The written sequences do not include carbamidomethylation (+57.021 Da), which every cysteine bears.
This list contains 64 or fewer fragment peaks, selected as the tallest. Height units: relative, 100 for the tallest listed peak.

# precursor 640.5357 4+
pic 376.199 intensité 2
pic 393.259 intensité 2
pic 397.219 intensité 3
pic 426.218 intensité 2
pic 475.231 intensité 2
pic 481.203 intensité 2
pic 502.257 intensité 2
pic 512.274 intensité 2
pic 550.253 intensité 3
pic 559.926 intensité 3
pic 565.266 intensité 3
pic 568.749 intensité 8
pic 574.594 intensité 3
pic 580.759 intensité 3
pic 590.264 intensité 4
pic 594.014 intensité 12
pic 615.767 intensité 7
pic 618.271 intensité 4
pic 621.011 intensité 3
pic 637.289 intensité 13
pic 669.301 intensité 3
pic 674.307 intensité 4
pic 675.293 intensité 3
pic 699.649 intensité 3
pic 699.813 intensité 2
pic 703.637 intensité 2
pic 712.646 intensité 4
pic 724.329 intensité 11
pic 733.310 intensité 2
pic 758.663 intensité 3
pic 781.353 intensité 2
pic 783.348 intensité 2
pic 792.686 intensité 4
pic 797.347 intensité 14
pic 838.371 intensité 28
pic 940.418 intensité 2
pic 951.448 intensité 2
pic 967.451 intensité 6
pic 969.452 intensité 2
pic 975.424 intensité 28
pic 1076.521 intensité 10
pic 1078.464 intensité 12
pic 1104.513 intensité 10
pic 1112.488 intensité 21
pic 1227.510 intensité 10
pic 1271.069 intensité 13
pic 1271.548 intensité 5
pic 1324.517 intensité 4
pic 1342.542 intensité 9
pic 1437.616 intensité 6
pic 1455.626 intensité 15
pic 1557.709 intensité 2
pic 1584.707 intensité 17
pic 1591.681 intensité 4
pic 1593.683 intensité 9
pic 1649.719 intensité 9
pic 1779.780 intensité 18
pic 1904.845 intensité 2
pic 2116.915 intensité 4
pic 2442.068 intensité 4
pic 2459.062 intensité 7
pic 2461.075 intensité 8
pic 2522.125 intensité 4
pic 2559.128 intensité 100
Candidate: VSTHDQELGHLN[Deamidated]N[Deamidated]HHGGSSSSGGSR (0.99)
Molecular formula: C101H155N37O42
Calculated mass: 2558.1130 Da
Bond coverage: 18 of 24
Organism: Homo sapiens
Neutral mass: 2558.114 Da
Fragment annotation:
| m/z | ion |
|---|---|
| 376.199 | y4 |
| 550.253 | y6 |
| 637.289 | y7 |
| 724.329 | y8 |
| 781.353 | y9 |
| 838.371 | y10 |
| 975.424 | y11 |
| 1112.488 | y12 |
| 1227.510 | y13 |
| 1342.542 | y14 |
| 1455.626 | y15 |
| 1649.719 | y17 |
| 568.749 | y22 4+ |
| 594.014 | y23 4+ |
| 615.767 | y24 4+ |
| 797.347 | b7 |
| 967.451 | b9 |
| 1104.513 | b10 |
| 1584.707 | b14 |
| 574.594 | b15 3+ |
| 699.649 | b20 3+ |
| 1324.517 | y14-H2O |
| 1437.616 | y15-H2O |
| 2116.915 | y21-H2O |
| 2442.068 | y24-H2O |
| 475.231 | b9-H2O 2+ |
| 1904.845 | b18-H2O |
| 1076.521 | a10 |
| 2559.128 | p |
| 481.203 | int. HLN[Deamidated]N[Deamidated] |

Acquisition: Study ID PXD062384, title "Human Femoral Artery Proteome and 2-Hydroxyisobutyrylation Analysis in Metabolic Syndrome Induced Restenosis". The sample was prepared from Homo sapiens. Proteins were proteolysed with trypsin. Instrument = timsTOF Pro. The software merged each recognised isotope cluster into one peak at charge 1.